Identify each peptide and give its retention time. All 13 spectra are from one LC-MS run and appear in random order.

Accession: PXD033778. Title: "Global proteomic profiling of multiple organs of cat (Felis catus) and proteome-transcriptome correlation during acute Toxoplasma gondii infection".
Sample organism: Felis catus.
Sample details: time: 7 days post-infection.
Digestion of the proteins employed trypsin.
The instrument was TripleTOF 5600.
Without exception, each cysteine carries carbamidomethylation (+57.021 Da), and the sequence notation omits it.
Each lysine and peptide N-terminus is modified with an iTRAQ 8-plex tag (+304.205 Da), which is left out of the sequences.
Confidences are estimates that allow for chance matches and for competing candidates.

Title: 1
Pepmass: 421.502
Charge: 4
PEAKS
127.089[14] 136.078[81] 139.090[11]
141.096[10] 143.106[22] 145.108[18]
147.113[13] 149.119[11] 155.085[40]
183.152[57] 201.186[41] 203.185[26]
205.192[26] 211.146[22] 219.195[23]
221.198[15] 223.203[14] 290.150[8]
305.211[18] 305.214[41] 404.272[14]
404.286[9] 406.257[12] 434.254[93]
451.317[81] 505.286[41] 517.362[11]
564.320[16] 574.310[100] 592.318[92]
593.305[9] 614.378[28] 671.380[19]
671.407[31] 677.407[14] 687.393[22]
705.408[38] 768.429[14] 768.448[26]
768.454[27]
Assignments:
y1 451.32
y2 614.38
y3 671.41
y4 768.45
b1 434.25
b2 505.29
b3 592.32
b4 705.41
b3-H2O 574.31
b4-H2O 687.39
a1 406.26
a3 564.32
a4 677.41
internal LP 211.15
imm. Y 136.08
intact tag 305.21
Call: EASLPLPGYK 0.99
Retention time: 30.4 min

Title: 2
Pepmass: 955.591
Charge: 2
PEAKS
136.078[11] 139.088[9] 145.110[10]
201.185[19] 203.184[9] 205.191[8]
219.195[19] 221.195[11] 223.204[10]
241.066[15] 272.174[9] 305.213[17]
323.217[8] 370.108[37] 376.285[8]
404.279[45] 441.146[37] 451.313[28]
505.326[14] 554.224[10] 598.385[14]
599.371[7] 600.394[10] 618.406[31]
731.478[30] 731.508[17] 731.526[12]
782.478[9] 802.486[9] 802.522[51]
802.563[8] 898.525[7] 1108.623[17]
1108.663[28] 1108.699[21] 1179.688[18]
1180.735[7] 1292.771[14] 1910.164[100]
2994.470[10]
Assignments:
y1 451.31
y2 598.39
y5 898.53
y7 1108.66
y8 1179.69
y9 1292.77
b1 404.28
b2 505.33
b3 618.41
b4 731.51
b5 802.52
b3-H2O 600.39
b8-H2O 1108.70
a1 376.29
intact tag 305.21
Call: VTLLAPLNSVFK 0.99
Retention time: 50.4 min

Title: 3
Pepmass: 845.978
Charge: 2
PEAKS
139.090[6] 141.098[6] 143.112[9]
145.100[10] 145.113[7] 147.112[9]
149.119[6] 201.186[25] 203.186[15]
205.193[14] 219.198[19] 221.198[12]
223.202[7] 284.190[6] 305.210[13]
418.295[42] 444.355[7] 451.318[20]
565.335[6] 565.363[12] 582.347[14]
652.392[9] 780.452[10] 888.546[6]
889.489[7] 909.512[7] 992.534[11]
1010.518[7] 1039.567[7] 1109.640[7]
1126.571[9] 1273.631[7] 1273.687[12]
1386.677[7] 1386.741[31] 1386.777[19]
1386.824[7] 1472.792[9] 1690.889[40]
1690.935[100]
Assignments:
y1 451.32
y6 1039.57
y8 1273.69
b1 418.30
b2 565.36
b3 652.39
b4 780.45
b5 909.51
y2-NH3 565.34
b6-H2O 992.53
intact tag 305.21
Call: LFSQETVMK 0.99
Retention time: 32.5 min

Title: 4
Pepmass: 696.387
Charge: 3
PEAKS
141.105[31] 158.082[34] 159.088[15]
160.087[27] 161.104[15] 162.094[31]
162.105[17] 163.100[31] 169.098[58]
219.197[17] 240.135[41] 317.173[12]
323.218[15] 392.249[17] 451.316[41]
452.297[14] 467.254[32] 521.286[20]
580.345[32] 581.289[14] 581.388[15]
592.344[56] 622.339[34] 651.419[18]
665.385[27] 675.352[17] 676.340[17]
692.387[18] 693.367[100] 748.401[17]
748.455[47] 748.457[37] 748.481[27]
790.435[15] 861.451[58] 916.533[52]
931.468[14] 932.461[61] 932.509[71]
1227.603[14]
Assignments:
y1 451.32
y4 748.46
y6 916.53
b1 392.25
b2 521.29
b3 622.34
b4 693.37
b5 790.44
b6 861.45
b7 932.51
b4-H2O 675.35
internal APA 240.14
Call: SETAPAAPAAPAPAEK 0.99
Retention time: 18.4 min

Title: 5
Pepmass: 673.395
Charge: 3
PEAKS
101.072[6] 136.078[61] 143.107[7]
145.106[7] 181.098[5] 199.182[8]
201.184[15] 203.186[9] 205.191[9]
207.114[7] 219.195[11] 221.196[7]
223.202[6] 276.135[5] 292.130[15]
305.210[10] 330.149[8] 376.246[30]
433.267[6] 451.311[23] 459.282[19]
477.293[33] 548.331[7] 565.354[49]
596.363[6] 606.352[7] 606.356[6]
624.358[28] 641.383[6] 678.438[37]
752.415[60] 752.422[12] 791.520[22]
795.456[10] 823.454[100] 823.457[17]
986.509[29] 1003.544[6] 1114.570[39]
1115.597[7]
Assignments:
y1 451.31
y2 565.35
y3 678.44
y4 791.52
b1 376.25
b2 477.29
b3 624.36
b4 752.42
b5 823.46
b6 986.51
b7 1114.57
y2-NH3 548.33
b2-H2O 459.28
b3-H2O 606.36
a3 596.36
a5 795.46
intact tag 305.21
Call: ATFQAYQILINK 0.99
Retention time: 43.4 min

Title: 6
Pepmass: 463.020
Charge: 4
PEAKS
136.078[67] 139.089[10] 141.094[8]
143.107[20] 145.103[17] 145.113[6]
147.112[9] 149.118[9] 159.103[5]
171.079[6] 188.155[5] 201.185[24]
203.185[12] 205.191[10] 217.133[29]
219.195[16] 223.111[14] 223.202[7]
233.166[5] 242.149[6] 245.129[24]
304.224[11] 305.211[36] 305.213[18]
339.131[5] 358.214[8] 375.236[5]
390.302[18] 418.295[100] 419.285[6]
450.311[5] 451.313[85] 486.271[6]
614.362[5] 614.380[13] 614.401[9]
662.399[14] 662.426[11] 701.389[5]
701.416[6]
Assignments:
y1 451.31
y2 614.38
y3 701.42
b1 418.30
b3 662.43
a1 390.30
internal PF-CO 217.13
internal LQ 242.15
internal PF 245.13
internal PFL 358.21
internal PFLQ 486.27
imm. Y 136.08
intact tag 305.21
Call: IPFLQSGTSYK 0.99
Retention time: 38.7 min

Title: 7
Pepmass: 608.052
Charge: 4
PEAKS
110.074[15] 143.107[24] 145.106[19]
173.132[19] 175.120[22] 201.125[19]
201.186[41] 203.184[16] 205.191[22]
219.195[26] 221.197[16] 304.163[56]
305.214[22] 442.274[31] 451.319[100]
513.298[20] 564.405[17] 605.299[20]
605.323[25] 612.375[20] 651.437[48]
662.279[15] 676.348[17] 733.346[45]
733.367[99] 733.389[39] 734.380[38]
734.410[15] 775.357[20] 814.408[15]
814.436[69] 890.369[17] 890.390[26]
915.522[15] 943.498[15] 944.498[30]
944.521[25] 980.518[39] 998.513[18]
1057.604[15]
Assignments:
y1 175.12
y2 304.16
y5 662.28
y6 775.36
y7 890.39
b1 442.27
b2 513.30
b3 612.38
b5 814.44
b7 998.51
b7-H2O 980.52
imm. H 110.07
intact tag 305.21
Call: HAVSDPSILDSLDLNEDER 0.99
Retention time: 38.1 min

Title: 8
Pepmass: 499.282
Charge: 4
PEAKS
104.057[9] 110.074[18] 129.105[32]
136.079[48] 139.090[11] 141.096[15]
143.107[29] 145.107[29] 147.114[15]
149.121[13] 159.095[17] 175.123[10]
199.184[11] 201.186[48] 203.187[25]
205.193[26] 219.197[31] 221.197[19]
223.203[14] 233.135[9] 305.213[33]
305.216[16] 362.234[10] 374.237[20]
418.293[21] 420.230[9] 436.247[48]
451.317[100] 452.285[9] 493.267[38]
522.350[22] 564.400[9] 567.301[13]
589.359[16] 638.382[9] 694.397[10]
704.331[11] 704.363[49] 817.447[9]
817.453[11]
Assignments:
y1 451.32
y2 522.35
y4 694.40
b1 436.25
b2 493.27
b4 704.36
b5 817.45
Call: MGPNLQLIEGDAK 0.99
Retention time: 35.1 min

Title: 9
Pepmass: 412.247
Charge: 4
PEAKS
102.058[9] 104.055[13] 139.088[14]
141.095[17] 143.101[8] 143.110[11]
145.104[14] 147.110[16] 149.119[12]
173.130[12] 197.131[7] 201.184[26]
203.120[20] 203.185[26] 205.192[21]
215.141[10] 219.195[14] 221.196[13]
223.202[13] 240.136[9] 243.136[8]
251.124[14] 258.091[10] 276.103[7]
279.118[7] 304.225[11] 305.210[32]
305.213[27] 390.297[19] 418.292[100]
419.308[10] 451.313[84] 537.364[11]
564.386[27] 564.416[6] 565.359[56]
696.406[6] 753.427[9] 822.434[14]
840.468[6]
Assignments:
y1 451.31
b1 418.29
b2 565.36
b3 696.41
b4 753.43
b5 840.47
b5-H2O 822.43
a1 390.30
a2 537.36
imm. M 104.06
intact tag 305.21
Call: IFMGSLELK 0.99
Retention time: 44.0 min

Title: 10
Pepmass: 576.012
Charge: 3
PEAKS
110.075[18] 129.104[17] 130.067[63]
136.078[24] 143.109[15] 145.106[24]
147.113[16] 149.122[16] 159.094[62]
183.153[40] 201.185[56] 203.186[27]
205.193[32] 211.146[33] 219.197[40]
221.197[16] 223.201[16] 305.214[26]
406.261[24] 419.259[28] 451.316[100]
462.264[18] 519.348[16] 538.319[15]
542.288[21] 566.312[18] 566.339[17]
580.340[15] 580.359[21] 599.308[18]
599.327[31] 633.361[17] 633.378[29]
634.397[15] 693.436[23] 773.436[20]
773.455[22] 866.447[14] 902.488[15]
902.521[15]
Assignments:
y1 451.32
y2 580.36
y3 693.44
b1 406.26
b2 519.35
b3 633.38
y6-H2O++ 538.32
b5-H2O 902.49
imm. W 159.09
intact tag 305.21
Call: TINWTLLEK 0.99
Retention time: 41.3 min

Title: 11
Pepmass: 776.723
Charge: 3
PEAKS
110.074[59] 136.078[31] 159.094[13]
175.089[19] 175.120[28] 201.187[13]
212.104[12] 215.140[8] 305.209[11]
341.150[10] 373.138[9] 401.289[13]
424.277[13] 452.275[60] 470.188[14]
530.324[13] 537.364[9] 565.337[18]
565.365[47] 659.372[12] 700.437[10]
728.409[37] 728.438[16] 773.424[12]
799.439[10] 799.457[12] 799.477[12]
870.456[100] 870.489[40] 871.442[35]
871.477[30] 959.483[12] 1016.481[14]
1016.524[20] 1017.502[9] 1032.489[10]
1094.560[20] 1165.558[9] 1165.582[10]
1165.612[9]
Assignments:
y1 175.12
y3 401.29
y4 530.32
y5 659.37
y6 773.42
y7 870.46
y9 1094.56
y10 1165.58
b1 452.28
b2 565.37
b3 728.44
b4 799.46
b5 959.48
b6 1016.52
a2 537.36
a3 700.44
internal PN 212.10
internal NEE 373.14
internal PNEE 470.19
imm. Y 136.08
Call: FLYACGFASHPNEELLR 0.99
Retention time: 41.8 min

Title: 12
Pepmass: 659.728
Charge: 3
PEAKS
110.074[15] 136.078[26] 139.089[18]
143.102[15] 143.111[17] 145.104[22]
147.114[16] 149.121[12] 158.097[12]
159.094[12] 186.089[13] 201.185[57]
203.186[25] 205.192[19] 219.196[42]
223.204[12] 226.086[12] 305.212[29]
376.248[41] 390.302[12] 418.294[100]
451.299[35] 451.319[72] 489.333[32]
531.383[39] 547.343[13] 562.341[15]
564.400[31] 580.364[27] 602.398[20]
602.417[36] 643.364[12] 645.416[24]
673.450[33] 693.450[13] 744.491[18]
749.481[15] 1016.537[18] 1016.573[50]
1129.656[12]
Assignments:
y1 451.32
y2 564.40
y4 749.48
b1 418.29
b2 531.38
b3 645.42
b6 1016.57
b7 1129.66
a1 390.30
intact tag 305.21
Call: ILNQNELVNALK 0.99
Retention time: 41.5 min

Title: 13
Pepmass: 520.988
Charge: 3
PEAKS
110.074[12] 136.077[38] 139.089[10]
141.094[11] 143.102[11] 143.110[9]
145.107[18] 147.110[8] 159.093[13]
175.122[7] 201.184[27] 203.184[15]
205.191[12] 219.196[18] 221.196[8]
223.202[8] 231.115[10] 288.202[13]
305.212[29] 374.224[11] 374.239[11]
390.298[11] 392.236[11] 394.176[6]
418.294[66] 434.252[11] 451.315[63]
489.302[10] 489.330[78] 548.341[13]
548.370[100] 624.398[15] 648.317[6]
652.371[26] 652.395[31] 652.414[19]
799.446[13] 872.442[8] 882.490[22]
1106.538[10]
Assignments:
y1 451.32
y2 548.37
b1 418.29
b2 489.33
b3 652.40
b5-H2O 882.49
a1 390.30
a3 624.40
imm. Y 136.08
intact tag 305.21
Call: IAYFTLPK 0.99
Retention time: 41.7 min